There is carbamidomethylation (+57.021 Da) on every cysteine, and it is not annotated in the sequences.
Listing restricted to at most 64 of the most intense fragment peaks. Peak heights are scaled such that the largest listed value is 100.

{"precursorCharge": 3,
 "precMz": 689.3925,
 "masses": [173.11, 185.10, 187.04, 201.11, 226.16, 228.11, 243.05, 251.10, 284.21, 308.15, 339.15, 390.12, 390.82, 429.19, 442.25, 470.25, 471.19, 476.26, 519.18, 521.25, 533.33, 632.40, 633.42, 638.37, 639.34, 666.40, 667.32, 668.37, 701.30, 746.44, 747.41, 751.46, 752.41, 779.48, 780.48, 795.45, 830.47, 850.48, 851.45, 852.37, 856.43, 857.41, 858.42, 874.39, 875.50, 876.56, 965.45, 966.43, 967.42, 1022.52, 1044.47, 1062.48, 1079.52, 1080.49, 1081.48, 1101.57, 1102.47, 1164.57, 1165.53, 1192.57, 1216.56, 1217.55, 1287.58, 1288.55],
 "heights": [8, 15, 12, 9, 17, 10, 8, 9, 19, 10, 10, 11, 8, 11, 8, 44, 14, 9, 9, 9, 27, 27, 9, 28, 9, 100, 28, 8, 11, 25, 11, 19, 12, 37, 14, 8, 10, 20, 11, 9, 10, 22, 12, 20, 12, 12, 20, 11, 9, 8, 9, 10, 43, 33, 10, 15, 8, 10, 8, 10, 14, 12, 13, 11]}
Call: R[+10.0083]FGVPVIADGGIQNVGHIAK[+8.0142]
Estimated confidence: 0.99
Monoisotopic mass: 2065.1552 Da; Explained intensity: 76%; Bonds covered: 15 of 19; From protein: Inosine-5'-monophosphate dehydrogenase 2 (IMPDH2, P12268); Taxon: Homo sapiens; Stretches of unproven order: R1-V4, A19-K20
Assignments:
  226.16 y2
  284.21 b5^2
  339.15 y3
  390.12 b7^2
  442.25 a4
  470.25 b4
  471.19 b4 isotope
  476.26 y4
  533.33 y5
  632.40 y6
  633.42 y6 isotope
  638.37 a6 or b19^3
  666.40 b6
  667.32 b6 isotope
  746.44 y7
  747.41 y7 isotope
  751.46 a7
  779.48 b7
  780.48 b7 isotope
  850.48 b8
  851.45 b8 isotope
  856.43 y8-18
  857.41 y8-17
  858.42 y8-17 isotope
  874.39 y8
  875.50 y8 isotope
  965.45 b9
  966.43 b9 isotope
  1022.52 b10
  1044.47 y10
  1079.52 b11
  1080.49 b11 isotope
  1101.57 y11
  1102.47 y11 isotope
  1192.57 b12
  1216.56 y12
  1217.55 y12 isotope
  1287.58 y13
  1288.55 y13 isotope

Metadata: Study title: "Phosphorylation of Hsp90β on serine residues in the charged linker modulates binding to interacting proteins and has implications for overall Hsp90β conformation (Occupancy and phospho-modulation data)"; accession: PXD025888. This sample is of Homo sapiens origin. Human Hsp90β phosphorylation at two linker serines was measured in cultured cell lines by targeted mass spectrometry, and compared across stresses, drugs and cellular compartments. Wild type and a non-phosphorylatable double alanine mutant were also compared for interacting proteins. Tandem mass spectra were obtained on Orbitrap Fusion. Fragment m/z values are accurate only to about 0.5.